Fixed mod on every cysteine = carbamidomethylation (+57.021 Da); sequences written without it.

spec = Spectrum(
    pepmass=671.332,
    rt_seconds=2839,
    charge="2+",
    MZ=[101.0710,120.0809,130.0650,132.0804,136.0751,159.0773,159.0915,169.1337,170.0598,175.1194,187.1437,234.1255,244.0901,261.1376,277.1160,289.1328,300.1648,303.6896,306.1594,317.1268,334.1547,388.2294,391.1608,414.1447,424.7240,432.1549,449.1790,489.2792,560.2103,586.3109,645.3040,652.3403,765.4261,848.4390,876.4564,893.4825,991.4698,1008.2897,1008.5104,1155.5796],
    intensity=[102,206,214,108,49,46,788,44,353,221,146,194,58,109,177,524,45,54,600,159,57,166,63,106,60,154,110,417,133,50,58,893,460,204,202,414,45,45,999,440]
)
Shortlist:
1) WFDQLYTAAAR: 99%
Modifications: none
Molecular formula: C63H88N16O17
Share of listed intensity explained: 69%
Bonds covered: 8 of 10
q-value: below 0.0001
Protein: Methyltransferase type 12 (RAM_23670, A0A9R0U9W5)
Neutral mass: 1340.649 Da
Order not fixed by the main ion series: none
Interpreted peaks: 175.1194: y1 +R | 388.2294: y4 +AAA | 489.2792: y5 +T | 652.3403: y6 +Y | 765.4261: y7 +L | 893.4825: y8 +Q | 1008.5104: y9 +D | 1155.5796: y10 +F | 334.1547: b2 +WF | 449.1790: b3 +D | 300.1648: y3-NH3 | 876.4564: y8-NH3 | 560.2103: b4-NH3 | 306.1594: a2 | 391.1608: int(FDQ) | 101.0710: immonium Q | 120.0809: immonium F | 136.0751: immonium Y | 159.0915: immonium W

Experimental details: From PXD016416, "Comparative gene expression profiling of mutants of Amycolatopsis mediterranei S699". The biological source of the sample is Amycolatopsis mediterranei S699. Recorded for this sample: material: cells. Digestion of the proteins employed trypsin. Instrument for these spectra: Q Exactive.